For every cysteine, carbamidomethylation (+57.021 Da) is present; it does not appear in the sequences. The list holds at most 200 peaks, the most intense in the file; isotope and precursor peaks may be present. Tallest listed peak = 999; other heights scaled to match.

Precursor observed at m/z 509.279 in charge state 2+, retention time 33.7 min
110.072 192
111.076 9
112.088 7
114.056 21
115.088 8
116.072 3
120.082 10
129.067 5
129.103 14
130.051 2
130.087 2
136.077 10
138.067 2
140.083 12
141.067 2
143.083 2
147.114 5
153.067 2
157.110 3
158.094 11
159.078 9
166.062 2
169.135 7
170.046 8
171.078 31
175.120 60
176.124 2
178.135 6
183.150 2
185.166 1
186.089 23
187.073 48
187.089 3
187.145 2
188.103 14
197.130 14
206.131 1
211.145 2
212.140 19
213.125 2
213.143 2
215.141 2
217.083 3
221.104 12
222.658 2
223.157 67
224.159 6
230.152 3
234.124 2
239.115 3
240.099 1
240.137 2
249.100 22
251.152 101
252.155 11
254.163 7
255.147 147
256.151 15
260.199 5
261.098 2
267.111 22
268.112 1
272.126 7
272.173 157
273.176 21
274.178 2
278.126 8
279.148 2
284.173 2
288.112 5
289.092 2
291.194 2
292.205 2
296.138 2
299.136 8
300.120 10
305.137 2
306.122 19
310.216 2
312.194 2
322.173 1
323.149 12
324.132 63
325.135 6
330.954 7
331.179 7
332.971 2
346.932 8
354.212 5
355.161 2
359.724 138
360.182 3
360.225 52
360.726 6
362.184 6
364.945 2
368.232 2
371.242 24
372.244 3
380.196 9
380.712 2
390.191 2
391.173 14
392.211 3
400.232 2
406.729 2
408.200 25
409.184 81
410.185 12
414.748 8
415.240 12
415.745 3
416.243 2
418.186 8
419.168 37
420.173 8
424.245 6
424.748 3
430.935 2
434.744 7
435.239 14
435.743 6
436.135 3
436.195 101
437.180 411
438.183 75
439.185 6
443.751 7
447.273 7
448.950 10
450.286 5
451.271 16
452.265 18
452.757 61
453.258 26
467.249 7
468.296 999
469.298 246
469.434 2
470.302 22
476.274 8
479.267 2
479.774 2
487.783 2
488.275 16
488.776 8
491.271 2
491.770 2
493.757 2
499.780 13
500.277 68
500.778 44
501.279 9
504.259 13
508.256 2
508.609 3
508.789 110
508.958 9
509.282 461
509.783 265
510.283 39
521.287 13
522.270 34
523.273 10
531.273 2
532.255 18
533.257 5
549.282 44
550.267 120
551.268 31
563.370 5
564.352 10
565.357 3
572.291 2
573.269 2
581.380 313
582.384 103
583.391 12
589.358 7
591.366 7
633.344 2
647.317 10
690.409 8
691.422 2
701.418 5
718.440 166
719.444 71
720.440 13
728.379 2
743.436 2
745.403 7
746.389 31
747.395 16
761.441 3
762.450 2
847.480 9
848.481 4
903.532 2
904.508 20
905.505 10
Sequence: [Carbamyl]-AGQHLPVPR
How sure: high
PTMs: carbamylation on the N-terminus | Measured neutral mass: 1016.543 Da
Assignments:
468.296: y4
509.282: precursor(2+)
581.380: y5
509.783: precursor(2+) 13C
469.298: y4 13C
110.072: imm(H)
718.440: y6
272.173: y2
255.147: y2-NH3
359.724: y6(2+)
582.384: y5 13C
251.152: int. HL
719.444: y6 13C
500.277: precursor-H2O(2+)
223.157: int. HL-CO
175.120: y1
360.225: y6(2+) 13C
500.778: precursor-H2O(2+) 13C
510.283: precursor(2+) 13C2
371.242: y3
186.089: int. GQ
470.302: y4 13C2
273.176: y2 13C
452.265: y8(2+)
451.271: y4-NH3
256.151: y2-NH3 13C
197.130: int. PV
583.391: y5 13C2
323.149: int. GQH
415.240: y7-NH3(2+)
158.094: y1-NH3
252.155: int. HL 13C
564.352: y5-NH3
111.076: imm(H) 13C
501.279: precursor-H2O(2+) 13C2
443.751: y8-NH3(2+)
169.135: int. PV-CO
254.163: y2-H2O
447.273: int. HLPV
112.088: imm(R-NH3)
224.159: int. HL-CO 13C
360.726: y6(2+) 13C2
450.286: y4-H2O
701.418: y6-NH3
354.212: y3-NH3
372.244: y3 13C
565.357: y5-NH3 13C
415.745: y7-NH3(2+) 13C
157.110: y1-H2O
211.145: int. LP
176.124: y1 13C
416.243: y7-NH3(2+) 13C2
291.194: y5(2+)
183.150: int. LP-CO
274.178: y2 13C2
310.216: int. LPV

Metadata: The sample analysed here came from Homo sapiens. The protein sample was treated with trypsin for digestion. These are HCD spectra.